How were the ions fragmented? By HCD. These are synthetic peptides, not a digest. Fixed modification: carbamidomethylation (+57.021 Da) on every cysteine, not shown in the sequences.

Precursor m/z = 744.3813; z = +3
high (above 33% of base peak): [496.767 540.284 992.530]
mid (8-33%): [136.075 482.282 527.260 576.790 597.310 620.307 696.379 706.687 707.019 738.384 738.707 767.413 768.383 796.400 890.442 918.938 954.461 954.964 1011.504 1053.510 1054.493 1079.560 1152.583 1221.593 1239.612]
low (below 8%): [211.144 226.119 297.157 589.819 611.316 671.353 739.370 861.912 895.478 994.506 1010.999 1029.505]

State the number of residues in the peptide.
Length: 20 residues.

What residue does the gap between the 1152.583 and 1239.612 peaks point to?
The residue matching the gap of 87.029 is serine (S), residue mass 87.032.

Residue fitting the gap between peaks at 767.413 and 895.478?
The residue mass of glutamine (Q) is 128.059, which matches the gap of 128.065.

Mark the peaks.
y4 at 482.282, y5 +D at 597.310, y6 +V at 696.379, y7 +A at 767.413, y8 +Q at 895.478, y9 +P at 992.530, y9++ at 496.767, y10 +S at 1079.560, y10++ at 540.284, y11++ +V at 589.819, y12++ +Y at 671.353, y14++ +SY at 796.400, y15++ +M at 861.912, y16++ +N at 918.938, y17++ +A at 954.461, y18++ +L at 1010.999, y19+++ +P at 706.687, b2 +LP at 211.144, b8 at 890.442, b9 +Y at 1053.510, b10 +V at 1152.583, b11 +S at 1239.612, b11-H2O at 1221.593, parent-H2O+++ at 738.384, parent-NH3+++ at 738.707, int(PQ) at 226.119, int(PQA) at 297.157, imm. Y at 136.075, y19+++ isotope at 707.019, y17++ isotope at 954.964, y18++ isotope at 1011.504

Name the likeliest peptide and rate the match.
{"LPLANMSYYVSPQAVDAVHR": "confident"}